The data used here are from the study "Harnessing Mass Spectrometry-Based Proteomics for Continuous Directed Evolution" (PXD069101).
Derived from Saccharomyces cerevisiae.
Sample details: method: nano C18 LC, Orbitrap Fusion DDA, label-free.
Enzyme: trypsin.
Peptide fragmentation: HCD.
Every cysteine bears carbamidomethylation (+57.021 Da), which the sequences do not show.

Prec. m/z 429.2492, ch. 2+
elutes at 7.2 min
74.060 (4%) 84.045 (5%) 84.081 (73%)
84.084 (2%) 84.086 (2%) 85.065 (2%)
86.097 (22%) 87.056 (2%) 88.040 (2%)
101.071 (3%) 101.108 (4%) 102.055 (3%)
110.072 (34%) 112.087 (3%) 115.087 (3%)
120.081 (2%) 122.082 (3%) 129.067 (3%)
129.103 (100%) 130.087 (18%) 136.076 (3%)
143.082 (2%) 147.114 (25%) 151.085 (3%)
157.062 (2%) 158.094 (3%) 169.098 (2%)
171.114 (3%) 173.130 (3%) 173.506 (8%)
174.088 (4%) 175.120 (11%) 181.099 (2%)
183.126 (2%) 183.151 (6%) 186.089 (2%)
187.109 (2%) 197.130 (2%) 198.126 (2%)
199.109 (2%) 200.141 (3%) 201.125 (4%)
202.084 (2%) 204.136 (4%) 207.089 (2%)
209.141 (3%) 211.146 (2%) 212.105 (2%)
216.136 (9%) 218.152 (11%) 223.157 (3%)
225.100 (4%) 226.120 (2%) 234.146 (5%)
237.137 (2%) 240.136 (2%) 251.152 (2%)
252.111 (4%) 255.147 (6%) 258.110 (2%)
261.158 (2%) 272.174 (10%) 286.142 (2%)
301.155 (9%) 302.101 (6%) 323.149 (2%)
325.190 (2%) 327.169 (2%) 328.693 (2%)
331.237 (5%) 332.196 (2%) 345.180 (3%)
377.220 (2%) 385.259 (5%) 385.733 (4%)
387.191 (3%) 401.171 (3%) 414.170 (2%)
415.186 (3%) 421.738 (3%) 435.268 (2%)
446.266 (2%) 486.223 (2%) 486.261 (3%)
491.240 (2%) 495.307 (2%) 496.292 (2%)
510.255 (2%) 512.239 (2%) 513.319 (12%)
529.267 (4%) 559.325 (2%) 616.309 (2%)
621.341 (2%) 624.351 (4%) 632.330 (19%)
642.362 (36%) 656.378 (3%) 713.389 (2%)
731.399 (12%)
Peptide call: SKEQLPR
Posterior probability: 99%
Mods: none
Chemical formula: C36H64N12O12
Theoretical neutral mass: 856.4767 Da
Error: +8.4 ppm
Intensity explained: 36%
Backbone bonds with an ion: 6 of 6
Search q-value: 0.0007
Protein match: Glucokinase-1 (GLK1, P17709)
Taxon: Saccharomyces cerevisiae
Order not shown by the fragments: none
Ions assigned: 175.120 is y1, 272.174 is y2, 385.259 is y3, 513.319 is y4, 642.362 is y5, 385.733 is y6^2, 216.136 is b2, 345.180 is b3, 158.094 is y1-NH3, 255.147 is y2-NH3, 495.307 is y4-H2O, 496.292 is y4-NH3, 624.351 is y5-H2O, 377.220 is y6-NH3^2, 198.126 is b2-H2O, 199.109 is b2-NH3, 327.169 is b3-H2O, 84.045 is imm E-H2O, 84.081 is imm K-NH3, 86.097 is imm L/I, 101.071 is imm Q, 101.108 is imm K, 102.055 is imm E, 112.087 is imm R-NH3